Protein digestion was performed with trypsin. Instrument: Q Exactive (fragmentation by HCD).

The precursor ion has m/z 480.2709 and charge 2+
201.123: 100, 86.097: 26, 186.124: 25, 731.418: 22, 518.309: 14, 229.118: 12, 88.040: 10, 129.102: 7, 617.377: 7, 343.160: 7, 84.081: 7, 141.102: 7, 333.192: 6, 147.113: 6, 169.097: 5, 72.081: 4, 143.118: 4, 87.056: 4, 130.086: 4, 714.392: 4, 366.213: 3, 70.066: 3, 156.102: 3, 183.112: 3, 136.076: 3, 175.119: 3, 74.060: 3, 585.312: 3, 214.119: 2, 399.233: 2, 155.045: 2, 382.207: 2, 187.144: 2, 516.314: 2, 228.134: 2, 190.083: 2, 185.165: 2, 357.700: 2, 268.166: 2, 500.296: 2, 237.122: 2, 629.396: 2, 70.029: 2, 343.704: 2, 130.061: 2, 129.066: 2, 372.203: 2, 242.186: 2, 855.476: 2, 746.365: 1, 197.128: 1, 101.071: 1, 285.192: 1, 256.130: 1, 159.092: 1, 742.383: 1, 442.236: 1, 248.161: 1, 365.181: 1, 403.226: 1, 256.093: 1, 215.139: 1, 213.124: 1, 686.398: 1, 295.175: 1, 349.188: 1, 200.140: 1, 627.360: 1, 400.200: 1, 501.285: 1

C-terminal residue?
Lysine, i.e. K.

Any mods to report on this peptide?
Yes, modified as follows: carbamidomethylation on K5.

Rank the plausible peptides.
DINVK[Carbamidomethyl]WK, 90%

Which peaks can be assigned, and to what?
201.123 a2+ | 86.097 Imm-L/I | 186.124 internal NV-CO | 731.418 y5+ | 518.309 y3+ | 229.118 b2+ | 88.040 a1+ | 129.102 y1-H2O+ | 617.377 y4+ | 343.160 b3+ | 84.081 Imm-K-NH3 | 333.192 y2+ | 147.113 y1+ | 72.081 Imm-V | 87.056 Imm-N | 130.086 y1-NH3+ | 714.392 y5-NH3+ | 366.213 y5++ | 585.312 internal NVK[Carbamidomethyl]W | 214.119 internal NV | 399.233 internal NVK[Carbamidomethyl] | 228.134 internal IN | 357.700 y5-NH3++ | 500.296 y3-H2O+ | 372.203 internal K[Carbamidomethyl]W | 285.192 internal VK[Carbamidomethyl] | 159.092 Imm-W | 200.140 internal IN-CO | 501.285 y3-NH3+

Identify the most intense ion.
That peak, m/z 201.123, is a2+: the first 2 residues (DI), charge 1+, minus CO.

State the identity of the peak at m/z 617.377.
That peak, m/z 617.377, is y4+: the last 4 residues (VKWK), charge 1+.

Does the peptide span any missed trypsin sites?
No site was missed.